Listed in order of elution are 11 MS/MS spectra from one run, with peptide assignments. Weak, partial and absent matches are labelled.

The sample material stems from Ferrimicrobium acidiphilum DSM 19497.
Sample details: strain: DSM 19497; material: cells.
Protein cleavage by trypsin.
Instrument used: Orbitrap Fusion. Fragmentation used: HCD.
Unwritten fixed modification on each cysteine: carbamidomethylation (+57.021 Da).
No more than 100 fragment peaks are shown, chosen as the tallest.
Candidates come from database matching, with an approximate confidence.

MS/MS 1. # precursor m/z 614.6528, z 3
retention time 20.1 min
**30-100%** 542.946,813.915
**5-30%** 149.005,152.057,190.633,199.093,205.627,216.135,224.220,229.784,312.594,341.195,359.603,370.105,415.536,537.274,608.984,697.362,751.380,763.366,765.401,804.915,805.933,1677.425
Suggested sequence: SKPHLNIGTMGHIDHGK, tentative, 60%; alternatively another sequence or form, tentative, 40%
Annotation: 216.135 is b2, 341.195 is y3, 542.946 is y15^3, 608.984 is precursor-NH3^3, 751.380 is b14^2, 804.915 is y15-H2O^2, 813.915 is y15^2

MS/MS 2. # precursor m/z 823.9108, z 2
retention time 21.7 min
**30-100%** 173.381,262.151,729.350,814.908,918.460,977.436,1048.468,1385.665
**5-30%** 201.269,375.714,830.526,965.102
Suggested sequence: VIAYEGREPGSPESR, tentative, 60%; alternatively another sequence or form, tentative, 40%
Annotation: 262.151 is y2, 729.350 is y7, 814.908 is precursor-H2O^2, 918.460 is b8, 1385.665 is b13

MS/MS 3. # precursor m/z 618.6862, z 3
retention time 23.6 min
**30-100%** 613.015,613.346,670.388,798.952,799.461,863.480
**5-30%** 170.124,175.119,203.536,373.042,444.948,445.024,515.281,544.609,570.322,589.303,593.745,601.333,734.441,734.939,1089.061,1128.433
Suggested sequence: KEEKPVVTAEVAELRR, good, 90%
Theoretical neutral mass: 1853.0371 Da; Cleavages seen: 5 of 15; Species: Ferrimicrobium acidiphilum
Annotation: 175.119 is y1, 515.281 is b4, 613.015 is precursor-NH3^3, 613.346 is y11-NH3^2, 670.388 is y12^2, 734.441 is y13^2, 734.939 is y13^2 13C, 798.952 is y14^2, 863.480 is y15^2

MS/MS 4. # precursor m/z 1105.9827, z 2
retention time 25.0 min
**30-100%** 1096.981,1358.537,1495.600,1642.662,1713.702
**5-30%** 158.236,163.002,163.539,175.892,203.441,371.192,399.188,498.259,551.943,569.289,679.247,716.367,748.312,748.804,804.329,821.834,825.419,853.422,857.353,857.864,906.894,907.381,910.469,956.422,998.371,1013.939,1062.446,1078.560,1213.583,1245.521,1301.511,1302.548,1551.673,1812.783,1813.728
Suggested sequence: SPDVVAFHGGGSGGSESESYER, good, 90%
Theoretical neutral mass: 2209.9512 Da; Cleavages seen: 9 of 21; Species: Ferrimicrobium acidiphilum
Annotation: 371.192 is a4, 399.188 is b4, 498.259 is b5, 569.289 is b6, 716.367 is b7, 748.312 is y15^2, 821.834 is y16^2, 825.419 is a8, 853.422 is b8, 857.353 is y17^2, 906.894 is y18^2, 956.422 is y19^2, 1013.939 is y20^2, 1062.446 is y21^2, 1096.981 is precursor-H2O^2, 1301.511 is y13, 1358.537 is y14, 1495.600 is y15, 1642.662 is y16, 1713.702 is y17, 1812.783 is y18

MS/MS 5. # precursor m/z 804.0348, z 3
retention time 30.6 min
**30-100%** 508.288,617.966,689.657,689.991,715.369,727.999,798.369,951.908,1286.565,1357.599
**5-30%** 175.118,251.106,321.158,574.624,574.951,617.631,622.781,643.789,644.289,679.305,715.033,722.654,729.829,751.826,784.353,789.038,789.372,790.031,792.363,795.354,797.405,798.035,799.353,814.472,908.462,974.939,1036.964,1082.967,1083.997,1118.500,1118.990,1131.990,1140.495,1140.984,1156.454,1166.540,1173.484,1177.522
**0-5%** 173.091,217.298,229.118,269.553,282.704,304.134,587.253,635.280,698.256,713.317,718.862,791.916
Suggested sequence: IDDTDEERNREEWVDGIYR, good, 90%
Theoretical neutral mass: 2409.0833 Da; Cleavages seen: 8 of 18; Species: Ferrimicrobium acidiphilum
Annotation: 175.118 is y1, 229.118 is b2, 321.158 is y2-NH3, 508.288 is y4, 622.781 is b10^2, 689.657 is y16^3, 689.991 is y16^3 13C, 718.862 is y11^2, 727.999 is y17^3, 751.826 is b12^2, 798.035 is precursor-H2O^3, 798.369 is precursor-NH3^3, 908.462 is y7, 951.908 is b15^2, 974.939 is y15-NH3^2, 1036.964 is b17^2, 1082.967 is y17-NH3^2, 1118.500 is b18^2, 1140.495 is y18-NH3^2, 1166.540 is y9

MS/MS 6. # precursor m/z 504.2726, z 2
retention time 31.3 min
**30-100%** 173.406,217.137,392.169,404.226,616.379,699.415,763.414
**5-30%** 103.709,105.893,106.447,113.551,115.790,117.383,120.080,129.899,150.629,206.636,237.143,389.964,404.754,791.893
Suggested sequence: MLM[Oxidation]LVATGR, good, 90%
Theoretical neutral mass: 1006.5304 Da; Cleavages seen: 3 of 8; Species: Ferrimicrobium acidiphilum
Annotation: 217.137 is a2, 392.169 is b3, 404.226 is y4, 616.379 is y6, 699.415 is y7-CH4SO, 763.414 is y7

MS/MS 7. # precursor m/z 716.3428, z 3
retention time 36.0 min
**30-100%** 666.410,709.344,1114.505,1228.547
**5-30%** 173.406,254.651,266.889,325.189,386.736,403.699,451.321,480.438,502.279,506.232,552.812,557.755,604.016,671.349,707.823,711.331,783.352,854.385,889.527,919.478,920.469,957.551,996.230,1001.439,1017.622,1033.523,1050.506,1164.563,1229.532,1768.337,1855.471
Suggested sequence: HLTGWNPLNPYANYM[Oxidation]PSR, good, 90%
Theoretical neutral mass: 2146.0054 Da; Cleavages seen: 7 of 17; Species: Ferrimicrobium acidiphilum
Annotation: 325.189 is int. NPL, 403.699 is b7^2, 506.232 is y4, 557.755 is y9^2, 709.344 is b6, 711.331 is y12-NH3^2, 783.352 is y6, 854.385 is y7, 919.478 is b8, 1033.523 is b9, 1050.506 is y9-CH4SO, 1114.505 is y9, 1228.547 is y10

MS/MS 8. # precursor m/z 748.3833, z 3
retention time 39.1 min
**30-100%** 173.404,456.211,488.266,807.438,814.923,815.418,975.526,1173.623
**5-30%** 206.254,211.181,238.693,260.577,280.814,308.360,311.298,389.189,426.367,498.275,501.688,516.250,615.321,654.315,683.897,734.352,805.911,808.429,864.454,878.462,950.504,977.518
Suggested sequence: MEGVVVPGSVDPTPAGVDFTIR, good, 90%
Theoretical neutral mass: 2242.1304 Da; Cleavages seen: 6 of 21; Species: Ferrimicrobium acidiphilum
Annotation: 456.211 is int. PGSVD, 488.266 is y9^2, 516.250 is b5, 615.321 is b6, 805.911 is y16-H2O^2, 807.438 is y7, 814.923 is y16^2, 815.418 is y16^2 13C, 864.454 is y17^2, 878.462 is y8, 975.526 is y9, 1173.623 is y11

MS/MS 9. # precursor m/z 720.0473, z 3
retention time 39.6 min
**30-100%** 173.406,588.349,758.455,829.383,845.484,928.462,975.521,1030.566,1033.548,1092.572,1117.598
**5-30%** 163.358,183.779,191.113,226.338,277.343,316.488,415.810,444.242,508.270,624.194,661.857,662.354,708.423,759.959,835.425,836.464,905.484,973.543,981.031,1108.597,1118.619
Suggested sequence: MNIQGDVAVISGGASGLGLATAR, good, 90%
Theoretical neutral mass: 2157.1212 Da; Cleavages seen: 9 of 22; Species: Ferrimicrobium acidiphilum
Annotation: 588.349 is y6, 758.455 is y8, 829.383 is b8, 836.464 is y19^2, 845.484 is y9, 928.462 is b9, 973.543 is y11, 1030.566 is y12, 1117.598 is y13

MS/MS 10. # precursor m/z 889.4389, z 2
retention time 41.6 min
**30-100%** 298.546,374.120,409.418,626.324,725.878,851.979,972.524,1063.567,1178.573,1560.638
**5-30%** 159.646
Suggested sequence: EDEIIDPVIVDFM[Oxidation]AR, tentative, 60%; alternatively another sequence or form, tentative, 40%
Annotation: 374.120 is b3, 1063.567 is y9, 1178.573 is y10

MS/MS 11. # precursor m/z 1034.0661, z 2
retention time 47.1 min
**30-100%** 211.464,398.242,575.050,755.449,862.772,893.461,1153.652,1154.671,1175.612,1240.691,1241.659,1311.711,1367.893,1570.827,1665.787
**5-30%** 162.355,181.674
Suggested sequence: VGVAAVGAMASPSLTPGQQVVK, good, 90%
Theoretical neutral mass: 2066.1194 Da; Cleavages seen: 6 of 21; Species: Ferrimicrobium acidiphilum
Annotation: 398.242 is b5, 755.449 is y7, 1153.652 is y11, 1240.691 is y12, 1311.711 is y13, 1570.827 is y16